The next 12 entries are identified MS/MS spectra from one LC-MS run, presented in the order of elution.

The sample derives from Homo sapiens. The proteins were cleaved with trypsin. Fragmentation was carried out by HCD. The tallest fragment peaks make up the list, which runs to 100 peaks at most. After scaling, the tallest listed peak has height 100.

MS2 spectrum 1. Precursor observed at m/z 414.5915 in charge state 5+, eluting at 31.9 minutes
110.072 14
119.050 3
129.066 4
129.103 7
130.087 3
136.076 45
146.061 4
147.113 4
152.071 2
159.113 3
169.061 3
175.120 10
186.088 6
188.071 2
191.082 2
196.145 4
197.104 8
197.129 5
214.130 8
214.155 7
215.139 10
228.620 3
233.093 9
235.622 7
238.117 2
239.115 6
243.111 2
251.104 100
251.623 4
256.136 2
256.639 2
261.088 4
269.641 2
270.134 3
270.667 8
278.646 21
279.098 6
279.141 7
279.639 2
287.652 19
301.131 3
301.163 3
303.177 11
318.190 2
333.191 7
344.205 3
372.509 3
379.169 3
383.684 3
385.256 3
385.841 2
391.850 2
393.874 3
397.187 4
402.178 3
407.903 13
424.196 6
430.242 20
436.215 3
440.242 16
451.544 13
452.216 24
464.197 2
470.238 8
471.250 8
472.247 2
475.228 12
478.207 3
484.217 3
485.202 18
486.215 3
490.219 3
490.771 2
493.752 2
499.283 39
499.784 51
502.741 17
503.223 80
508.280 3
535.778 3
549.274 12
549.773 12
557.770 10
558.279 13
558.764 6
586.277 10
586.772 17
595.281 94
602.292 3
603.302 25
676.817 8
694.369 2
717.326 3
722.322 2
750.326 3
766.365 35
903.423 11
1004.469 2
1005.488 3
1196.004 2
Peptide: GRSDSVDYGQTHYYHQR
Confidence: confident
Chemical formula: C88H125N29O30
Theoretical neutral mass: 2067.9147 Da
Protein's organism: Homo sapiens
Peak identities:
110.072: imm H
136.076: imm Y
175.120: y1
186.088: internal-GQ
197.104: b2-NH3
214.130: b2
239.115: internal-TH
243.111: b5-H2O++
251.104: internal-DY-CO
279.098: internal-DY
301.131: internal-HY
301.163: b3
303.177: y2
383.684: y5++
397.187: y9+++
402.178: internal-THY
424.196: internal-GQTH
440.242: y3
451.544: y10+++
452.216: y6++
464.197: internal-HYY
475.228: a5
502.741: y7++
503.223: b5
557.770: y8-H2O++
586.277: y4-NH3
586.772: y9-NH3++
595.281: y9++
602.292: b6
603.302: y4
676.817: y10++
717.326: b7
766.365: y5
903.423: y6
1004.469: y7

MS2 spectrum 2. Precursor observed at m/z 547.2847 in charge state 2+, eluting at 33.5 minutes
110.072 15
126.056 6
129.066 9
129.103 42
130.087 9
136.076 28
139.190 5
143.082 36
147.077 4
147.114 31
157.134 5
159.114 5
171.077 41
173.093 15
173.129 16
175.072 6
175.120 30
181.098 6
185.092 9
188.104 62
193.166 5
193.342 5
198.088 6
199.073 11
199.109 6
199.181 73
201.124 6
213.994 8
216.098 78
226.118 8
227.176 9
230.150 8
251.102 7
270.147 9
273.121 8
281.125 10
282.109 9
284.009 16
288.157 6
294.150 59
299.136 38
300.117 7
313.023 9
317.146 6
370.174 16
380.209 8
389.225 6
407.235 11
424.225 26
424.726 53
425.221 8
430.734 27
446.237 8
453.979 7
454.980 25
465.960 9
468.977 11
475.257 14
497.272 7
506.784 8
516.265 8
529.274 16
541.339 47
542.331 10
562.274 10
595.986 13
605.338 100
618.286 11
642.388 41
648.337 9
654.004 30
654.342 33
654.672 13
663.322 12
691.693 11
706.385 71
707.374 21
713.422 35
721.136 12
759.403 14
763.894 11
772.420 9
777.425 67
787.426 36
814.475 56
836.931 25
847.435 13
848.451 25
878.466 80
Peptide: NTTATPTIM(ox)K
Confidence: confident
Chemical formula: C45H80N12O17S
Theoretical neutral mass: 1092.5485 Da
Protein's organism: Homo sapiens
Peak identities:
129.103: y1-H2O
130.087: y1-NH3
147.114: y1
188.104: a2
198.088: b2-H2O
199.073: b2-NH3
216.098: b2
230.150: y2-CH4SO
270.147: internal-ATP
294.150: y2
299.136: b3-H2O
300.117: b3-NH3
317.146: b3
370.174: b4-H2O
380.209: y7-H2O++
389.225: y3-H2O
407.235: y3
430.734: y8-H2O++
541.339: y5-CH4SO
605.338: y5
642.388: y6-CH4SO
706.385: y6
713.422: y7-CH4SO
759.403: y7-H2O
777.425: y7
814.475: y8-CH4SO
878.466: y8

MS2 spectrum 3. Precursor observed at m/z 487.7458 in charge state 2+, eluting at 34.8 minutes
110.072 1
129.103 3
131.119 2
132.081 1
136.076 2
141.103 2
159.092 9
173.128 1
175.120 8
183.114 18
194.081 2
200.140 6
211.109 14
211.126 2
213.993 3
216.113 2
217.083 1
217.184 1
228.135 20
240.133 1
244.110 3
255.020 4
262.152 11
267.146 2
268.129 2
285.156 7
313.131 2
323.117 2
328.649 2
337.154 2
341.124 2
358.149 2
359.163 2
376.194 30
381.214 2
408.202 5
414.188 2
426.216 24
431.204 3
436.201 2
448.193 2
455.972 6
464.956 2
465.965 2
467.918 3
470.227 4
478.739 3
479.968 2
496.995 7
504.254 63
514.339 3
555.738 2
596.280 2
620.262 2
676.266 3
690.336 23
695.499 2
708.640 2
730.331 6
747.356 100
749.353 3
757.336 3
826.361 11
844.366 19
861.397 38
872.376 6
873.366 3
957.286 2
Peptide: LNGWQNSR
Confidence: confident
Chemical formula: C41H63N15O13
Theoretical neutral mass: 973.4730 Da
Protein's organism: Homo sapiens
Peak identities:
159.092: imm W
175.120: y1
200.140: a2
211.109: b2-NH3
216.113: internal-GW-CO
228.135: b2
244.110: internal-GW
262.152: y2
267.146: b3-H2O
268.129: b3-NH3
285.156: b3
337.154: y5-NH3++
376.194: y3
431.204: y7++
478.739: precursor-H2O++
504.254: y4
690.336: y5
730.331: y6-NH3
747.356: y6
844.366: y7-NH3
861.397: y7

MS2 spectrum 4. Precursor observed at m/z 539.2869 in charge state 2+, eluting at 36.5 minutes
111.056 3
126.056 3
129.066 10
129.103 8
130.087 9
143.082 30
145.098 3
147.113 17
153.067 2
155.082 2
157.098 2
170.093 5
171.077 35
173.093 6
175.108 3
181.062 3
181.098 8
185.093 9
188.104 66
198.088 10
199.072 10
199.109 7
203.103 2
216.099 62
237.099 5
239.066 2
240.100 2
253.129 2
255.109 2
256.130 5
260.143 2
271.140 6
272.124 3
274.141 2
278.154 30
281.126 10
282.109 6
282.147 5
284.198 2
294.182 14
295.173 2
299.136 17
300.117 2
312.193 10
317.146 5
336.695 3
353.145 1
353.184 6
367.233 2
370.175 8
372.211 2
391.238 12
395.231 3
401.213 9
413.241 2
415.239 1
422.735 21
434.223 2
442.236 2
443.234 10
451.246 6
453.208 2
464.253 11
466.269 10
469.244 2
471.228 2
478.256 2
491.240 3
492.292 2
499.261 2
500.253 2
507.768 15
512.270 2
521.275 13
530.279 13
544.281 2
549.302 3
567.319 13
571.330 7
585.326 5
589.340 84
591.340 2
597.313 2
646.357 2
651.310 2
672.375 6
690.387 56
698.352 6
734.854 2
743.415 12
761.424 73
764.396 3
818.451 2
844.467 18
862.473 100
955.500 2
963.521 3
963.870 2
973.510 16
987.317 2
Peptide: NTTATPTIMK
Confidence: confident
Chemical formula: C45H80N12O16S
Theoretical neutral mass: 1076.5536 Da
Protein's organism: Homo sapiens
Peak identities:
129.103: y1-H2O
130.087: y1-NH3
145.098: internal-TA-CO
147.113: y1
155.082: internal-TA-H2O
173.093: internal-TA
175.108: internal-TT-CO
181.098: internal-TP-H2O
185.093: internal-TT-H2O
188.104: a2
198.088: b2-H2O
199.072: b2-NH3
199.109: internal-TP
203.103: internal-TT
216.099: b2
256.130: internal-TTA-H2O
260.143: y2-H2O
274.141: internal-TTA
278.154: y2
294.182: internal-PTI-H2O
295.173: y5++
299.136: b3-H2O
300.117: b3-NH3
312.193: internal-PTI
317.146: b3
336.695: y6-H2O++
370.175: b4-H2O
372.211: y7-H2O++
391.238: y3
413.241: internal-TPTI
422.735: y8-H2O++
443.234: internal-PTIM
530.279: precursor-H2O++
571.330: y5-H2O
589.340: y5
672.375: y6-H2O
690.387: y6
743.415: y7-H2O
761.424: y7
844.467: y8-H2O
862.473: y8
963.521: y9

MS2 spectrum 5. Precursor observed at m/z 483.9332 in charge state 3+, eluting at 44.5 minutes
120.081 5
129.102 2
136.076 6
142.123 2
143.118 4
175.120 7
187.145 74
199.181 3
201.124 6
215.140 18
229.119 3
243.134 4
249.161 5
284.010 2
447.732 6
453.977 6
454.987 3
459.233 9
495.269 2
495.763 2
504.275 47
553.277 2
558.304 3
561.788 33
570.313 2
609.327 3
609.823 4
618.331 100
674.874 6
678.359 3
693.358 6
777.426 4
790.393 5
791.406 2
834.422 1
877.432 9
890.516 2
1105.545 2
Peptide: TLLDISGYRQQR
Confidence: confident
Chemical formula: C62H104N20O20
Theoretical neutral mass: 1448.7736 Da
Protein's organism: Homo sapiens
Peak identities:
136.076: imm Y
175.120: y1
187.145: a2
201.124: internal-IS
215.140: b2
229.119: internal-LD
447.732: y7++
495.269: y8-H2O++
495.763: y8-NH3++
504.275: y8++
553.277: y9-NH3++
561.788: y9++
570.313: y4-NH3
609.327: y10-H2O++
609.823: y10-NH3++
618.331: y10++
674.874: y11++
790.393: y6-NH3
877.432: y7-NH3
1105.545: y9-NH3

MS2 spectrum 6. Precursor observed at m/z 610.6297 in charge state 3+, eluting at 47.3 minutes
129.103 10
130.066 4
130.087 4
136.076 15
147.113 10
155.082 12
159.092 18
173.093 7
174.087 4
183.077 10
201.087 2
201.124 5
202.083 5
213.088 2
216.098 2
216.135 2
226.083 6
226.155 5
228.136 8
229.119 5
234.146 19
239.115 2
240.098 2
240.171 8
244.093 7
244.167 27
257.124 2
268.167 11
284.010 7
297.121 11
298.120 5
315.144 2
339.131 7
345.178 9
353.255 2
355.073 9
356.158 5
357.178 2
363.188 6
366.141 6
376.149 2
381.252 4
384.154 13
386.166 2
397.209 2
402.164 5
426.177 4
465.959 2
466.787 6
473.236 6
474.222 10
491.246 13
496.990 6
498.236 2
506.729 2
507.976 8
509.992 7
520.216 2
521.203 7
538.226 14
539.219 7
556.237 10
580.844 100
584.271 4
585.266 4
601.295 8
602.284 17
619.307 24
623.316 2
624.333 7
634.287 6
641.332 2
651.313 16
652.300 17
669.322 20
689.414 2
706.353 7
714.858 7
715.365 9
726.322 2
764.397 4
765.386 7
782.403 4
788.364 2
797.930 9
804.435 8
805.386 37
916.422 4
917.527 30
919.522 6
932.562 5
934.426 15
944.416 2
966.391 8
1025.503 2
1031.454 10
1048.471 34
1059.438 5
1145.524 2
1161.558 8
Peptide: EANSPGIINQ(deam)WQQESK
Confidence: fairly confident
Other candidates: EANSPGIIN(deam)QWQQESK - doubtful
The fragments leave the site open.
Chemical formula: C78H120N22O29
Theoretical neutral mass: 1828.8592 Da
Protein's organism: Homo sapiens
Peak identities (top candidate):
129.103: y1-H2O
130.087: y1-NH3
147.113: y1
155.082: internal-PG
159.092: imm W
173.093: a2
174.087: internal-NS-CO
183.077: b2-H2O
201.087: b2
202.083: internal-NS
216.098: internal-NQ(deam)-CO
216.135: y2-H2O
228.136: internal-IN
234.146: y2
244.093: internal-NQ(deam)
257.124: internal-QQ
268.167: internal-PGI
297.121: b3-H2O
315.144: internal-WQ
345.178: y3-H2O
356.158: internal-NSPG
357.178: internal-INQ(deam)
363.188: y3
381.252: internal-PGII
384.154: b4-H2O
386.166: internal-QQE
402.164: b4
473.236: y4-H2O
474.222: y4-NH3
491.246: y4
538.226: b6-H2O
539.219: b6-NH3
556.237: b6
601.295: y5-H2O
602.284: y5-NH3
619.307: y5
624.333: internal-PGIINQ(deam)
651.313: b7-H2O
652.300: b7-NH3
669.322: b7
706.353: y12-NH3++
714.858: y12++
715.365: y12++ 13C
764.397: b8-H2O
765.386: b8-NH3
782.403: b8
788.364: y6-NH3
805.386: y6
916.422: y7-H2O
934.426: y7
1025.503: b10
1031.454: y8-NH3
1048.471: y8
1161.558: y9

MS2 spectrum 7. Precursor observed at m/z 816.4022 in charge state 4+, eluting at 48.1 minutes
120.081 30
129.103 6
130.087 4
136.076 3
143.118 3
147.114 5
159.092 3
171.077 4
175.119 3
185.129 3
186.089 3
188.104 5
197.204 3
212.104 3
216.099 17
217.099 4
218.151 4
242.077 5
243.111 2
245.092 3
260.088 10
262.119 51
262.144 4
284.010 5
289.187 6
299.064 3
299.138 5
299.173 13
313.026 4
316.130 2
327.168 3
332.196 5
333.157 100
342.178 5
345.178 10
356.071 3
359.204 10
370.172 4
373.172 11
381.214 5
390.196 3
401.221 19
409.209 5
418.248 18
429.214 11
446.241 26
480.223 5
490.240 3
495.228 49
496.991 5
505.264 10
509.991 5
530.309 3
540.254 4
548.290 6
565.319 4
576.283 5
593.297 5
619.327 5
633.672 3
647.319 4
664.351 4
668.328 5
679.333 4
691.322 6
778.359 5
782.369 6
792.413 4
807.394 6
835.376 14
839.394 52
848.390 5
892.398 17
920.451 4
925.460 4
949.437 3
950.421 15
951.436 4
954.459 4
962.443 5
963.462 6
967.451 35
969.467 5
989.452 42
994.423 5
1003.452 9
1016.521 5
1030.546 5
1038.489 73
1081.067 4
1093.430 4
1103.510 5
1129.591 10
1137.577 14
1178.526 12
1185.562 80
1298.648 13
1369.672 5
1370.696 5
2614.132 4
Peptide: NTTATPTIMKQGRQNLWFANPGGSNSMPSR
Confidence: fairly confident
Chemical formula: C138H220N44O44S2
Theoretical neutral mass: 3261.5771 Da
Protein's organism: Homo sapiens
Peak identities:
120.081: imm F
159.092: imm W
175.119: y1
188.104: a2
212.104: internal-PGG
216.099: b2
299.138: b3-H2O
333.157: internal-FAN
342.178: y3-NH3
359.204: y3
370.172: b4-H2O
490.240: y4
495.228: y10++
548.290: b15+++
691.322: y6
778.359: y7
835.376: y8
892.398: y9
925.460: y25+++
989.452: y10
1016.521: y28+++
1038.489: y19++
1103.510: y11
1137.577: b20++

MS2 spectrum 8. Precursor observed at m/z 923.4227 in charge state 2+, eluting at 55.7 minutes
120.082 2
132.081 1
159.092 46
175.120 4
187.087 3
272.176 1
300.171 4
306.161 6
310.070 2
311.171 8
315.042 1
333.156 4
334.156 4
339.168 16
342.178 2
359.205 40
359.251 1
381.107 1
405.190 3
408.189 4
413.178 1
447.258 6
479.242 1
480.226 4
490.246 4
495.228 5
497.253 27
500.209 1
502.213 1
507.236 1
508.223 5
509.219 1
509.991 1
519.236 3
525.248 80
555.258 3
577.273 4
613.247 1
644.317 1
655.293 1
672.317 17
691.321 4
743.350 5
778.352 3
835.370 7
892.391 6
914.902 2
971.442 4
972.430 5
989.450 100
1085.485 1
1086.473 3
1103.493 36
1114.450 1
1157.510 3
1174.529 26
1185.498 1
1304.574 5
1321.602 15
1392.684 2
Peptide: (pyro)-QNLWFANPGGSNSMPSR
Confidence: confident
Chemical formula: C80H116N24O25S
Theoretical neutral mass: 1844.8264 Da
Protein's organism: Homo sapiens
Peak identities:
120.082: imm F
159.092: imm W
175.120: y1
272.176: internal-LW-CO
300.171: internal-LW
306.161: internal-WF-CO
311.171: a3
333.156: internal-FAN
334.156: internal-WF
339.168: b3
342.178: y3-NH3
359.205: y3
405.190: internal-WFA
413.178: internal-PGGSN
490.246: y4
495.228: y10++
497.253: a4
500.209: internal-PGGSNS
507.236: b4-H2O
508.223: b4-NH3
519.236: internal-WFAN
525.248: b4
577.273: y5
644.317: a5
655.293: b5-NH3
672.317: b5
691.321: y6
743.350: b6
778.352: y7
835.370: y8
892.391: y9
914.902: precursor-NH3++
971.442: y10-H2O
972.430: y10-NH3
989.450: y10
1085.485: y11-H2O
1086.473: y11-NH3
1103.493: y11
1157.510: y12-NH3
1174.529: y12
1304.574: y13-NH3
1321.602: y13

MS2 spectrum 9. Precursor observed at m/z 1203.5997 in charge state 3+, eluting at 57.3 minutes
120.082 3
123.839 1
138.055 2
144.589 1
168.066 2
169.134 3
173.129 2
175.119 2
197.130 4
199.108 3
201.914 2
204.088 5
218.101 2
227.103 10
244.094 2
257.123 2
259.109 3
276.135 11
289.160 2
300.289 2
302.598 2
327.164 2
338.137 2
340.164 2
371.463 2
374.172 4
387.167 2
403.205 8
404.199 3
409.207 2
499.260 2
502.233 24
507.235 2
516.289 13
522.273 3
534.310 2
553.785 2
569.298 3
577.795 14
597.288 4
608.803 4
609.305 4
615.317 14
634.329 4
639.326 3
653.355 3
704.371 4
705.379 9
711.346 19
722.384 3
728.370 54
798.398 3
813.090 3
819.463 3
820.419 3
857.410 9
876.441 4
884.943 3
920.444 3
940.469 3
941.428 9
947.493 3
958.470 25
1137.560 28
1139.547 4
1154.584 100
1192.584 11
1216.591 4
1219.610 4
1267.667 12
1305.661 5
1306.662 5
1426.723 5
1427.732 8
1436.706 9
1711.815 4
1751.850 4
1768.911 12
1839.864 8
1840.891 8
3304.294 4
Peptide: SLPVHTSPQNMLMFQQPEFQLPVTEPDINNR picked at isotope +1
Confidence: fairly confident
Chemical formula: C159H247N43O49S2
Theoretical neutral mass: 3606.7599 Da
Protein's organism: Homo sapiens
Peak identities:
120.082: imm F
169.134: internal-PV-CO
173.129: a2
175.119: y1
197.130: internal-PV
199.108: internal-PE-CO
227.103: internal-PE
257.123: internal-QQ
276.135: internal-FQ
289.160: y2
340.164: internal-PQN
374.172: internal-PEF
403.205: y3
499.260: y4-NH3
502.233: internal-QPEF
516.289: y4
522.273: b10-H2O++
534.310: b5
577.795: y10++
615.317: internal-PEFQL
634.329: y11++
704.371: b7-H2O
705.379: b7-H2O 13C
711.346: y6-NH3
722.384: b7
728.370: y6
857.410: y7
876.441: y15-NH3++
884.943: y15++
920.444: b16++
940.469: y16-NH3++
941.428: y8-NH3
947.493: b9
958.470: y8
1137.560: y10-NH3
1154.584: y10
1192.584: b11
1267.667: y11
1305.661: b12
1306.662: b12 13C
1436.706: b13
1711.815: b15
1751.850: y15-NH3
1768.911: y15
1839.864: b16

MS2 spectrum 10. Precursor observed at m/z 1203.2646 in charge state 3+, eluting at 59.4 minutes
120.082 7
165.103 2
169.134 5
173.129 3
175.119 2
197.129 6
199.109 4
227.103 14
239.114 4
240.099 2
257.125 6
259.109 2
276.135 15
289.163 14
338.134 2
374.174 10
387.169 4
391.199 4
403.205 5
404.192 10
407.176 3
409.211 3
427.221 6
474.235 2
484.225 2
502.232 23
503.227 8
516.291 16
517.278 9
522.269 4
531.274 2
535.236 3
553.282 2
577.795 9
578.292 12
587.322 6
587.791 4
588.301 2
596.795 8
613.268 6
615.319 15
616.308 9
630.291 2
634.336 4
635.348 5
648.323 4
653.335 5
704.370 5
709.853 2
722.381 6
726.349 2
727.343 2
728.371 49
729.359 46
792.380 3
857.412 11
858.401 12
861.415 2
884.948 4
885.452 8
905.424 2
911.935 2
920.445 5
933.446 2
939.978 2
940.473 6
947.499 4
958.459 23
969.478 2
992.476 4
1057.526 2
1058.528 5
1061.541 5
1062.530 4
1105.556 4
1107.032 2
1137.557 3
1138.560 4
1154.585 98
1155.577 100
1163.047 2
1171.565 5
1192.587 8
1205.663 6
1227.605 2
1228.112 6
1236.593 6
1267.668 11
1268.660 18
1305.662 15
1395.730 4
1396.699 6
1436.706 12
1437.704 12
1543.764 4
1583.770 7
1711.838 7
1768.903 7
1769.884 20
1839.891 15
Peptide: SLPVHTSPQNMLMFQQPEFQLPVTEPDINNR
Confidence: confident
Chemical formula: C159H247N43O49S2
Theoretical neutral mass: 3606.7599 Da
Protein's organism: Homo sapiens
Peak identities:
120.082: imm F
169.134: internal-PV-CO
173.129: a2
175.119: y1
197.129: internal-PV
199.109: internal-PE-CO
227.103: internal-PE
239.114: internal-HT
257.125: internal-QQ
276.135: internal-FQ
289.163: y2
374.174: internal-PEF
403.205: y3
404.192: internal-FQQ
407.176: internal-MFQ
427.221: internal-PVTE
502.232: internal-QPEF
516.291: y4
522.269: b10-H2O++
531.274: b10++
535.236: internal-MFQQ
577.795: y10++
578.292: y10++ 13C
587.791: b11-H2O++
596.795: b11++
615.319: internal-PEFQL
634.336: y11++
635.348: b6
653.335: b12++
704.370: b7-H2O
709.853: b13-H2O++
722.381: b7
728.371: y6
857.412: y7
884.948: y15++
885.452: y15++ 13C
911.935: b16-NH3++
920.445: b16++
939.978: y16-H2O++
940.473: y16-NH3++
947.499: b9
958.459: y8
1057.526: y9
1061.541: b10
1107.032: b19++
1137.557: y10-NH3
1138.560: y10-NH3 13C
1154.585: y10
1192.587: b11
1227.605: b21++
1267.668: y11
1305.662: b12
1395.730: y12
1436.706: b13
1437.704: b13 13C
1583.770: b14
1711.838: b15
1768.903: y15
1839.891: b16

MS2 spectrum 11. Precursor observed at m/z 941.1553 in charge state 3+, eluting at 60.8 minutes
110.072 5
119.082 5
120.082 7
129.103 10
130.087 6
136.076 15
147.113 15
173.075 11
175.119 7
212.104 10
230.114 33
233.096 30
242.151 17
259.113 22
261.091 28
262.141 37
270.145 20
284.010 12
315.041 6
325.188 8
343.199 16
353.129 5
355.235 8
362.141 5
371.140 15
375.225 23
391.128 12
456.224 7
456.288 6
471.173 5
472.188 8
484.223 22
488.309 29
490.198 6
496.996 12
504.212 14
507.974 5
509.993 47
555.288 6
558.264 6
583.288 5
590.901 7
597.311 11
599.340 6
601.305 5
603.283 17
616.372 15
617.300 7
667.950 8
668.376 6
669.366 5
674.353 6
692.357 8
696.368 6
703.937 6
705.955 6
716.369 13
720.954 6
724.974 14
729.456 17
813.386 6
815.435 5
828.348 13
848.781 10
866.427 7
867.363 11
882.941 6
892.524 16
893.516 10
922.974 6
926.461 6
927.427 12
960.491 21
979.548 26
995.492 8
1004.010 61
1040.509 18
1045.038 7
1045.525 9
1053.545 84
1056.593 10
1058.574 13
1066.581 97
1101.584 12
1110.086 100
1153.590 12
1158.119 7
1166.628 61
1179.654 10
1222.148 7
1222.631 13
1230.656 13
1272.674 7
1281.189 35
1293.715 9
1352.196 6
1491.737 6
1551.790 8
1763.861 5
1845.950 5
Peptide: VC(cam)TQ(deam)LLVSRPDEENISSYLQLIDK
Confidence: confident
Chemical formula: C122H201N31O43S
Theoretical neutral mass: 2820.4215 Da
Protein's organism: Homo sapiens
Peak identities:
129.103: y1-H2O
130.087: y1-NH3
136.076: imm Y
147.113: y1
242.151: internal-LQ
262.141: y2
355.235: internal-LQL
375.225: y3
391.128: internal-C(cam)TQ(deam)
456.224: internal-SRPD
471.173: internal-PDEE
472.188: b4-H2O
488.309: y4
490.198: b4
504.212: internal-C(cam)TQ(deam)L
599.340: y5-NH3
603.283: b5
616.372: y5
716.369: b6
729.456: y6
813.386: b14-NH3++
815.435: b7
892.524: y7
960.491: y16++
979.548: y8
995.492: y17-NH3++
1004.010: y17++
1045.038: y18-NH3++
1053.545: y18++
1058.574: b9
1066.581: y9
1101.584: y19-NH3++
1110.086: y19++
1158.119: y20-NH3++
1166.628: y20++
1179.654: y10
1222.148: y21-H2O++
1222.631: y21-NH3++
1272.674: y22-H2O++
1293.715: y11
1551.790: y13
1763.861: y15

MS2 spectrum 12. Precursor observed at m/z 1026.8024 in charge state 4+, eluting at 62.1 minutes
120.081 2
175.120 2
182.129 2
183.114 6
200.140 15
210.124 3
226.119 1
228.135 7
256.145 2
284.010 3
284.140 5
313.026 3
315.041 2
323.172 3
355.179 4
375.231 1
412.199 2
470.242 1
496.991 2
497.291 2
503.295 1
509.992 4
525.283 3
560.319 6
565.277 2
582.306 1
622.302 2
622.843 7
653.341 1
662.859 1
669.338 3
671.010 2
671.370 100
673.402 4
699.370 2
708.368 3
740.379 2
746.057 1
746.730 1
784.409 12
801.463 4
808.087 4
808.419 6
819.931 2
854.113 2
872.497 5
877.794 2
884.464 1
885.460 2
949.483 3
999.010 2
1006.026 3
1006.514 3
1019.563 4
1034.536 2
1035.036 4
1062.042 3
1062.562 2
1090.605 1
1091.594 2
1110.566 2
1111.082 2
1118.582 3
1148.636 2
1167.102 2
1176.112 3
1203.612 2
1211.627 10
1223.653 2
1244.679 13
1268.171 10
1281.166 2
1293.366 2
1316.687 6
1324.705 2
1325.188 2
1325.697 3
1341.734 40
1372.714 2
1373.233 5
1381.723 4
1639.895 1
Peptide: QVPWAGIGAMPALHTLNLDHNLIDALPPGAFAQLGQLSR picked at isotope +1
Confidence: fairly confident
Chemical formula: C186H292N52O51S
Theoretical neutral mass: 4102.1575 Da
Protein's organism: Homo sapiens
Peak identities:
120.081: imm F
175.120: y1
200.140: a2
210.124: b2-H2O
226.119: internal-PGA
228.135: b2
256.145: internal-PW-CO
284.140: internal-PW
323.172: internal-PPGA
355.179: internal-PWA
412.199: internal-PWAG
470.242: internal-PPGAF
503.295: y4
525.283: internal-PWAGI
560.319: y5
565.277: b5-NH3
582.306: b5
622.302: b6-NH3
622.843: y12++
662.859: y13-NH3++
671.370: y13++
673.402: y6
708.368: b20+++
801.463: y7
872.497: y8
1019.563: y9
1062.042: b20++
1090.605: y10
1110.566: b21-NH3++
1167.102: b22-NH3++
1223.653: b23-NH3++
1244.679: y12
1281.166: b24-NH3++
1324.705: y13-NH3
1325.188: b25++
1325.697: b25++ 13C
1341.734: y13
1372.714: b26-H2O++
1381.723: b26++